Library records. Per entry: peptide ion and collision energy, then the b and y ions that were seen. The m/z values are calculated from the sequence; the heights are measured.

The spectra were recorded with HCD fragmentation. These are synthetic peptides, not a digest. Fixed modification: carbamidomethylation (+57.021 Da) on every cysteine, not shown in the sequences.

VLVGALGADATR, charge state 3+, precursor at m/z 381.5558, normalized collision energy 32
(175.1190, 31.8%)[y1] (213.1598, 42.7%)[b2] (276.1666, 6.3%)[y2] (312.2282, 2.9%)[b3] (347.2037, 100.0%)[y3]
(352.1903, 1.5%)[y7++] (369.2496, 8.0%)[b4] (440.2867, 31.2%)[b5] (462.2307, 96.5%)[y4] (533.2678, 18.5%)[y5]
(553.3708, 2.4%)[b6] (590.2892, 60.2%)[y6] (610.3923, 1.8%)[b7] (703.3734, 9.4%)[y7] (774.4105, 3.0%)[y8]
(831.4319, 14.1%)[y9]

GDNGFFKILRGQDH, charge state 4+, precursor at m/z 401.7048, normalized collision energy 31
(156.0768, 100.0%)[y1] (173.0557, 19.8%)[b2] (271.1037, 12.4%)[y2] (287.0986, 3.6%)[b3] (306.6461, 7.6%)[y5++]
(363.1881, 27.9%)[y6++] (371.8770, 27.6%)[y9+++] (419.7301, 66.1%)[y7++] (420.8998, 9.3%)[y10+++] (439.9069, 28.4%)[y11+++]
(456.1837, 7.5%)[y4] (477.9212, 8.6%)[y12+++] (483.7776, 45.7%)[y8++] (516.2635, 4.4%)[y13+++] (557.3118, 57.5%)[y9++]
(612.2849, 4.2%)[y5] (630.8460, 12.7%)[y10++] (659.3568, 16.7%)[y11++] (725.3689, 12.4%)[y6] (838.4530, 14.9%)[y7]
(966.5479, 4.5%)[y8]

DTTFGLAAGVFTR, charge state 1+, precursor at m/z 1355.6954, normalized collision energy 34
(175.1190, 100.0%)[y1] (276.1666, 7.5%)[y2] (423.2350, 14.6%)[y3] (522.2195, 23.4%)[b5] (579.3250, 11.5%)[y5]
(635.3035, 20.9%)[b6] (650.3621, 10.8%)[y6] (706.3406, 20.4%)[b7] (721.3992, 7.5%)[y7] (777.3777, 7.9%)[b8]
(834.3992, 10.2%)[b9] (1240.6685, 17.4%)[y12]

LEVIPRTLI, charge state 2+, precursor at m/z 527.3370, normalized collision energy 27
(132.1019, 1.7%)[y1] (243.1339, 78.0%)[b2] (245.1860, 0.7%)[y2] (300.1974, 3.4%)[y5++] (342.2024, 47.6%)[b3]
(356.7394, 0.9%)[y6++] (405.2476, 0.8%)[b7++] (406.2737, 0.7%)[y7++] (455.2864, 4.0%)[b4] (470.7949, 0.7%)[y8++]
(502.3347, 1.3%)[y4] (599.3875, 100.0%)[y5] (712.4716, 39.0%)[y6] (809.4880, 1.6%)[b7] (811.5400, 95.6%)[y7]
(922.5720, 5.3%)[b8] (940.5826, 13.7%)[y8]

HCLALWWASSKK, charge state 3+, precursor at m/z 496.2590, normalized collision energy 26
(147.1128, 5.4%)[y1] (241.6126, 2.3%)[b4++] (260.6581, 5.7%)[y5++] (275.2078, 2.3%)[y2] (298.0968, 7.1%)[b2]
(298.1547, 0.8%)[b5++] (353.6978, 27.1%)[y6++] (362.2398, 5.5%)[y3] (391.1943, 11.7%)[b6++] (411.1809, 6.5%)[b3]
(446.7374, 18.8%)[y7++] (449.2718, 39.7%)[y4] (482.2180, 35.0%)[b4] (484.2340, 7.4%)[b7++] (503.2794, 5.0%)[y8++]
(519.7526, 0.9%)[b8++] (520.3090, 96.6%)[y5] (538.7980, 0.6%)[y9++] (595.3021, 100.0%)[b5] (675.3553, 8.2%)[y11++]
(706.3882, 78.7%)[y6] (781.3814, 70.2%)[b6] (892.4676, 14.3%)[y7] (967.4607, 3.7%)[b7] (1005.5516, 1.8%)[y8]
(1038.4978, 0.6%)[b8]

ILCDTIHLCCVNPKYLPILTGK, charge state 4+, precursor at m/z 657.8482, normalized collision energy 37
(147.1128, 44.8%)[y1] (204.1343, 78.0%)[y2] (227.1754, 36.4%)[b2] (305.1819, 100.0%)[y3] (418.2660, 44.6%)[y4]
(516.8262, 4.1%)[y9++] (531.3501, 4.7%)[y5] (565.3526, 14.2%)[y10++] (603.2807, 5.0%)[b5] (622.3741, 5.9%)[y11++]
(628.4028, 92.9%)[y6] (638.3427, 5.8%)[y16+++] (741.4869, 24.2%)[y7] (748.0623, 6.0%)[y19+++] (775.4036, 5.1%)[b19+++]
(801.4058, 16.7%)[y20+++] (831.9390, 13.6%)[y14++] (839.1005, 7.4%)[y21+++] (853.4236, 6.9%)[b7] (904.5502, 47.8%)[y8]
(957.0104, 26.6%)[y16++] (1032.6451, 8.8%)[y9] (1049.5177, 5.6%)[b17++] (1129.6980, 23.5%)[y10] (1243.7408, 10.6%)[y11]

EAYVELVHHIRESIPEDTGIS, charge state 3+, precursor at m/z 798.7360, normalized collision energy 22
(106.0499, 1.4%)[y1] (201.0870, 1.9%)[b2] (219.1339, 5.3%)[y2] (276.1554, 1.1%)[y3] (705.3454, 4.6%)[b6]
(718.3254, 9.7%)[y7] (727.3677, 1.1%)[y13++] (782.3994, 1.6%)[b13++] (838.9414, 14.4%)[b14++] (951.9891, 3.3%)[b16++]
(1009.5025, 7.9%)[b17++] (1060.0264, 6.9%)[b18++] (1088.5371, 100.0%)[b19++] (1145.0791, 5.4%)[b20++]

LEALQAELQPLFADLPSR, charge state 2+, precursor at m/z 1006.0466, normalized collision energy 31
(175.1190, 11.3%)[y1] (243.1339, 18.0%)[b2] (314.1711, 44.4%)[b3] (359.2037, 27.9%)[y3] (427.2551, 7.5%)[b4]
(472.2878, 33.1%)[y4] (555.3137, 8.2%)[b5] (626.3508, 12.7%)[b6] (658.3519, 12.3%)[y6] (755.3934, 16.3%)[b7]
(868.4775, 8.7%)[b8] (949.5045, 22.4%)[y17++] (1015.5571, 100.0%)[y9] (1143.6157, 37.1%)[y10] (1256.6997, 24.8%)[y11]
(1385.7423, 20.8%)[y12] (1456.7794, 27.9%)[y13] (1584.8380, 10.7%)[y14]

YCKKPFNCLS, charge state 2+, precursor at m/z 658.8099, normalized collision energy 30
(219.1339, 11.4%)[y2] (324.1013, 100.0%)[b2] (549.7466, 26.2%)[b8++] (577.2783, 23.9%)[y9++] (580.2912, 23.2%)[b4]
(606.2886, 17.3%)[b9++] (737.3287, 46.4%)[y6] (865.4236, 41.2%)[y7] (938.4553, 12.1%)[b7] (993.5186, 61.5%)[y8]
(1098.4860, 21.8%)[b8]

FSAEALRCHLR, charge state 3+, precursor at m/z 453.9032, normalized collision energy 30
(175.1190, 6.1%)[y1] (213.1346, 0.1%)[y3++] (235.1077, 4.6%)[b2] (288.2030, 1.0%)[y2] (306.1448, 0.1%)[b3]
(371.2005, 0.7%)[y5++] (425.2619, 0.7%)[y3] (427.7425, 1.7%)[y6++] (463.2611, 11.5%)[y7++] (527.7823, 12.6%)[y8++]
(563.3009, 65.0%)[y9++] (585.2926, 2.0%)[y4] (606.8170, 100.0%)[y10++]

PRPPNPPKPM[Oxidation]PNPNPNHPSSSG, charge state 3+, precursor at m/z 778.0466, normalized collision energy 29
(254.1611, 53.4%)[b2] (434.1881, 100.0%)[y5] (562.3096, 37.0%)[b5] (564.8028, 15.0%)[b10++] (571.2471, 13.9%)[y6]
(602.7707, 12.9%)[y12++] (670.3506, 26.7%)[b12++] (685.2900, 62.7%)[y7] (724.8148, 7.4%)[y14++] (775.8984, 24.0%)[b14++]
(782.3428, 22.6%)[y8] (881.4463, 21.4%)[b16++] (884.5101, 37.9%)[b8] (949.9758, 63.3%)[b17++] (993.4385, 34.2%)[y10]
(1039.9893, 12.3%)[y20++] (1204.5342, 24.2%)[y12]

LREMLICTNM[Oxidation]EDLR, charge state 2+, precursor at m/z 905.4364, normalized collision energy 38
(175.1190, 21.8%)[y1] (270.1924, 6.2%)[b2] (288.2030, 100.0%)[y2] (399.2350, 3.3%)[b3] (403.2299, 5.2%)[y3]
(530.2755, 4.7%)[b4] (643.3596, 7.6%)[b5] (756.4437, 9.8%)[b6] (916.4743, 3.4%)[b7] (1017.5220, 3.3%)[b8]
(1131.5649, 3.0%)[b9] (1522.6698, 1.7%)[b12]